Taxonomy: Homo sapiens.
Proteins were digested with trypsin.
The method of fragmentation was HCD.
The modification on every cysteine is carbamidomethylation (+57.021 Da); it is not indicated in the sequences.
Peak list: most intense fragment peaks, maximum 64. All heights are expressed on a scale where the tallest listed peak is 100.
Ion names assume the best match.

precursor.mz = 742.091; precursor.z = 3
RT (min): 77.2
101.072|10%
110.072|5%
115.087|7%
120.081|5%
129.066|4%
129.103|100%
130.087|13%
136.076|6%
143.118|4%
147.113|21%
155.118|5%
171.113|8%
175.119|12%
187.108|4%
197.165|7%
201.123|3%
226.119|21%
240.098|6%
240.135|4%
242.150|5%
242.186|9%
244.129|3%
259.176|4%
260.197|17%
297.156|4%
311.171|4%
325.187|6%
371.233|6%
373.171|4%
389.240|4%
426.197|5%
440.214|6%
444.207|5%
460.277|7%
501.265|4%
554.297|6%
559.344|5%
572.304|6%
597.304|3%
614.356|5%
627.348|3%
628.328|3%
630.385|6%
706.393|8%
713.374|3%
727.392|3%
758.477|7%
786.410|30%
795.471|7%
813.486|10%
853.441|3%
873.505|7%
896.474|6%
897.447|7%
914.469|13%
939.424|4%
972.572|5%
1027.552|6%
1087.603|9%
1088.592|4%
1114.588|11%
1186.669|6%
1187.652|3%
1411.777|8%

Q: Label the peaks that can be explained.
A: 147.113 [y1], 260.197 [y2], 389.240 [y3], 460.277 [y4], 559.344 [y5], 630.385 [y6], 758.477 [y7], 873.505 [y8], 972.572 [y9], 1087.603 [y10], 1186.669 [y11], 1411.777 [y13], 706.393 [y13(2+)], 242.186 [b2], 614.356 [b5], 813.486 [b7], 129.103 [y1-H2O], 130.087 [y1-NH3], 371.233 [y3-H2O], 795.471 [b7-H2O], 242.150 [int(AVA)], 297.156 [int(APQ)], 325.187 [int(PQV)], 373.171 [int(KED)], 440.214 [int(PQVD)], 444.207 [int(EDKA)], 501.265 [int(KEDK)], 101.072 [immonium Q]

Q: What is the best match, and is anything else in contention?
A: KLKEDKAPQVDVDKAVAELK
Probability correct: 0.99